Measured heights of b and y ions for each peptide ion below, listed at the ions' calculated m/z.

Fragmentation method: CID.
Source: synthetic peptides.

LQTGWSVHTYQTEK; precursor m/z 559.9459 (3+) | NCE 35
189.105, int 0.001 y3²⁺ | 242.150, int 0.099 b2 | 253.134, int 0.001 y4²⁺ | 276.155, int 0.001 y2 | 334.666, int 0.001 y5²⁺ | 343.198, int 0.019 b3 |
377.203, int 0.004 y3 | 385.190, int 0.002 y6²⁺ | 400.219, int 0.002 b4 | 453.719, int 0.011 y7²⁺ | 455.233, int 0.004 b8²⁺ | 503.254, int 0.009 y8²⁺ |
505.262, int 0.006 y4 | 505.756, int 0.006 b9²⁺ | 546.770, int 0.026 y9²⁺ | 586.298, int 0.002 b5 | 587.288, int 0.002 b10²⁺ | 639.809, int 0.026 y10²⁺ |
651.317, int 0.002 b11²⁺ | 668.320, int 0.142 y11²⁺ | 668.325, int 0.142 y5 | 673.330, int 0.002 b6 | 701.841, int 0.003 b12²⁺ | 718.844, int 1.000 y12²⁺ |
766.362, int 0.015 b13²⁺ | 769.373, int 0.019 y6 | 772.399, int 0.001 b7 | 782.873, int 0.042 y13²⁺ | 906.432, int 0.009 y7 | 909.458, int 0.001 b8 |
1005.500, int 0.001 y8 | 1010.505, int 0.001 b9 | 1092.532, int 0.002 y9

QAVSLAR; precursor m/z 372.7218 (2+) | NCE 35
175.119, int 0.141 y1 | 200.103, int 0.096 b2 | 223.640, int 0.024 y4²⁺ | 246.156, int 1.000 y2 | 273.174, int 0.292 y5²⁺ | 299.171, int 0.088 b3 |
308.692, int 0.017 y6²⁺ | 359.240, int 0.375 y3 | 386.203, int 0.015 b4 | 446.272, int 0.921 y4 | 499.287, int 0.010 b5 | 545.341, int 0.251 y5 |
570.325, int 0.025 b6 | 616.378, int 0.035 y6

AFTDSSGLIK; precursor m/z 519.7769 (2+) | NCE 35
147.113, int 0.002 y1 | 219.113, int 0.212 b2 | 259.171, int 0.001 y5²⁺ | 260.197, int 0.035 y2 | 320.160, int 0.079 b3 | 373.281, int 0.014 y3 |
410.724, int 0.085 y8²⁺ | 430.302, int 0.033 y4 | 435.187, int 0.030 b4 | 484.258, int 0.050 y9²⁺ | 604.366, int 0.076 y6 | 609.251, int 0.017 b6 |
666.273, int 0.006 b7 | 719.393, int 0.179 y7 | 779.357, int 0.046 b8 | 820.441, int 1.000 y8 | 892.441, int 0.074 b9 | 967.509, int 0.003 y9

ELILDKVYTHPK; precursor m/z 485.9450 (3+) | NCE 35
147.113, int 0.005 y1 | 191.116, int 0.005 y3²⁺ | 243.134, int 0.040 b2 | 244.166, int 0.175 y2 | 323.171, int 0.243 y5²⁺ | 356.218, int 0.016 b3 |
372.706, int 0.044 y6²⁺ | 381.224, int 0.031 y3 | 436.753, int 0.435 y7²⁺ | 469.302, int 0.023 b4 | 482.272, int 0.089 y4 | 494.267, int 0.506 y8²⁺ |
538.305, int 0.002 b9²⁺ | 550.809, int 1.000 y9²⁺ | 584.329, int 0.027 b5 | 606.835, int 0.012 b10²⁺ | 607.351, int 0.552 y10²⁺ | 645.336, int 0.542 y5 |
655.361, int 0.018 b11²⁺ | 663.893, int 0.008 y11²⁺ | 712.424, int 0.010 b6 | 744.404, int 0.049 y6 | 811.492, int 0.005 b7 | 872.499, int 0.002 y7 |
974.556, int 0.001 b8 | 1075.603, int 0.001 b9